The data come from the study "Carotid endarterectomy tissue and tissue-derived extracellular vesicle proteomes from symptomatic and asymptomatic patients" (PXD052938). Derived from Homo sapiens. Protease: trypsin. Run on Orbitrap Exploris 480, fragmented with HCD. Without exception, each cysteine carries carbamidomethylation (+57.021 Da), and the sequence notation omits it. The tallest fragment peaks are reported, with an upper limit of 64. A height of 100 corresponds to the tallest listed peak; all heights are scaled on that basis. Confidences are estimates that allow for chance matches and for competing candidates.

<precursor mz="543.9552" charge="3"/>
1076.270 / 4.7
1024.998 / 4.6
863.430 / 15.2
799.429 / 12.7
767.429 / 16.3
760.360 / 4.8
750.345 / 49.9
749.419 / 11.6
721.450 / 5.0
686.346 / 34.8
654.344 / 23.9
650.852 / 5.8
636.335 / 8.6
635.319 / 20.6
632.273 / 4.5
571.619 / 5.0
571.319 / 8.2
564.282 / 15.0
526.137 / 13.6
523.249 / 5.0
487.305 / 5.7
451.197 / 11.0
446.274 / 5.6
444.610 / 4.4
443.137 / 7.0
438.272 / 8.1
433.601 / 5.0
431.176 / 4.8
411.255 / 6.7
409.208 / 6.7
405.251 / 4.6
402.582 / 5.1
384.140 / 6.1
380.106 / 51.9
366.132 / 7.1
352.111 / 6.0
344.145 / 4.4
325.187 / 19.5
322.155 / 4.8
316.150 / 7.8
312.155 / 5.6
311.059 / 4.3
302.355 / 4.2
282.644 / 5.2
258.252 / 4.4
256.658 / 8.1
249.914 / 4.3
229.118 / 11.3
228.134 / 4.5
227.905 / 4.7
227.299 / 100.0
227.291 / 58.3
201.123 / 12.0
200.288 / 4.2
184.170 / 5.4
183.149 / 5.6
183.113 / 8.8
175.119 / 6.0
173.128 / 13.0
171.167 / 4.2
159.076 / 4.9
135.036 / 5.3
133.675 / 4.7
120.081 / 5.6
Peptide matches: {"LSEPINIIDALEM[Oxidation]R": "secure"}
Modifications: oxidation on M13; Molecular formula: C70H120N18O24S; Explained intensity: 43%; Protein match: Apolipoprotein B-100 (APOB, P04114); Protein positions: 2030-2043; Organism: Homo sapiens; Neutral mass: 1628.844 Da; Order not fixed by the main ion series: L1-S2, P4-N6
Marked peaks:
1076.270 / 4.7 (?)
1024.998 / 4.6 (?)
863.430 / 15.2 (y(7))
799.429 / 12.7 (y(7)-CH4SO)
767.429 / 16.3 (b(7))
760.360 / 4.8 (?)
750.345 / 49.9 (y(6))
749.419 / 11.6 (b(7)-H2O)
721.450 / 5.0 (?)
686.346 / 34.8 (y(6)-CH4SO)
654.344 / 23.9 (b(6))
650.852 / 5.8 (y(11)(2+))
636.335 / 8.6 (b(6)-H2O)
635.319 / 20.6 (y(5))
632.273 / 4.5 (?)
571.619 / 5.0 (?)
571.319 / 8.2 (y(5)-CH4SO)
564.282 / 15.0 (y(4))
526.137 / 13.6 (?)
523.249 / 5.0 (?)
487.305 / 5.7 (?)
451.197 / 11.0 (y(3))
446.274 / 5.6 (?)
444.610 / 4.4 (?)
443.137 / 7.0 (?)
438.272 / 8.1 (int(PINI))
433.601 / 5.0 (?)
431.176 / 4.8 (?)
411.255 / 6.7 (?)
409.208 / 6.7 (b(4)-H2O)
405.251 / 4.6 (?)
402.582 / 5.1 (?)
384.140 / 6.1 (?)
380.106 / 51.9 (?)
366.132 / 7.1 (?)
352.111 / 6.0 (?)
344.145 / 4.4 (?)
325.187 / 19.5 (int(PIN))
322.155 / 4.8 (y(2))
316.150 / 7.8 (?)
312.155 / 5.6 (b(3)-H2O)
311.059 / 4.3 (?)
302.355 / 4.2 (?)
282.644 / 5.2 (y(4)(2+))
258.252 / 4.4 (?)
256.658 / 8.1 (?)
249.914 / 4.3 (?)
229.118 / 11.3 (?)
228.134 / 4.5 (?)
227.905 / 4.7 (?)
227.299 / 100.0 (?)
227.291 / 58.3 (?)
201.123 / 12.0 (b(2))
200.288 / 4.2 (?)
184.170 / 5.4 (?)
183.149 / 5.6 (?)
183.113 / 8.8 (b(2)-H2O)
175.119 / 6.0 (y(1))
173.128 / 13.0 (a(2))
171.167 / 4.2 (?)
159.076 / 4.9 (?)
135.036 / 5.3 (?)
133.675 / 4.7 (?)
120.081 / 5.6 (?)